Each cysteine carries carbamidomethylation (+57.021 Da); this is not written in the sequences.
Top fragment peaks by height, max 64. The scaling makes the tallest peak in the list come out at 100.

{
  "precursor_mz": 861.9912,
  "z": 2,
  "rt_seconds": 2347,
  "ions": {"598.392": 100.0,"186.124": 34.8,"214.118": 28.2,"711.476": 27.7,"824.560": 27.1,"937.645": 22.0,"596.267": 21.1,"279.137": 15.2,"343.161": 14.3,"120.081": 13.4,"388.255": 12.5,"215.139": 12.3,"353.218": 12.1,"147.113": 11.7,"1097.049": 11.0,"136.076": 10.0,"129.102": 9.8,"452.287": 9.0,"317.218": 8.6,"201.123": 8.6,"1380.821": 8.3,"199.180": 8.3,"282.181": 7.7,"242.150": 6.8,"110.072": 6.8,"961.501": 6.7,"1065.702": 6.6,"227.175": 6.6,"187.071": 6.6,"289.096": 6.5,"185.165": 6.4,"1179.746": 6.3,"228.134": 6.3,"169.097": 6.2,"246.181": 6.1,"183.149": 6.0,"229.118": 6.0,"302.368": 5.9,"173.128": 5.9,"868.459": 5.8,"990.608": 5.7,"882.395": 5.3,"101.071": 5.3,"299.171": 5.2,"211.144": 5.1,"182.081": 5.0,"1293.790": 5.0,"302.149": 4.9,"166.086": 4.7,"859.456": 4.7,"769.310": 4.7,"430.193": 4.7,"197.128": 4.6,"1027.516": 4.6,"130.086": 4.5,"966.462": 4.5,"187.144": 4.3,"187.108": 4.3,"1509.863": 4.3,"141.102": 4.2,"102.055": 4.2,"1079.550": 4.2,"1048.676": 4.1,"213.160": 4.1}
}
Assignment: NVESNNQLLIPIAAVK (0.99)
Calculated monoisotopic mass: 1721.9676 Da; Precursor mass error: +0.2 ppm; Measured neutral mass: 1721.968 Da; Specificity: one end was not made by the enzyme
Fragment matches: Q immonium = 101.071, E immonium = 102.055, y1-H2O = 129.102, y1-NH3 = 130.086, y1 = 147.113, int(IP-CO) = 183.149, a2 = 186.124, int(LL-CO) = 199.180, int(VE-CO) = 201.123, int(IP) = 211.144, b2 = 214.118, int(LL) = 227.175, int(VE) = 229.118, int(QL) = 242.150, y2 = 246.181, int(PIA) = 282.181, y3 = 317.218, b3 = 343.161, int(PIAA) = 353.218, y4 = 388.255, b4 = 430.193, int(PIAAV) = 452.287, y6 = 598.392, y7 = 711.476, b7-NH3 = 769.310, y8 = 824.560, b8-NH3 = 882.395, y9 = 937.645, y10-NH3 = 1048.676, y10 = 1065.702, y11 = 1179.746, y12 = 1293.790, y13 = 1380.821, y14 = 1509.863

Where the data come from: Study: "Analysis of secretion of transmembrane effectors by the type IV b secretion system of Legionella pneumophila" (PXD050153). In terms of species, the sample is from Legionella pneumophila. Proteolysis: trypsin. The fragmentation method was HCD, and the measurements were made on Q Exactive.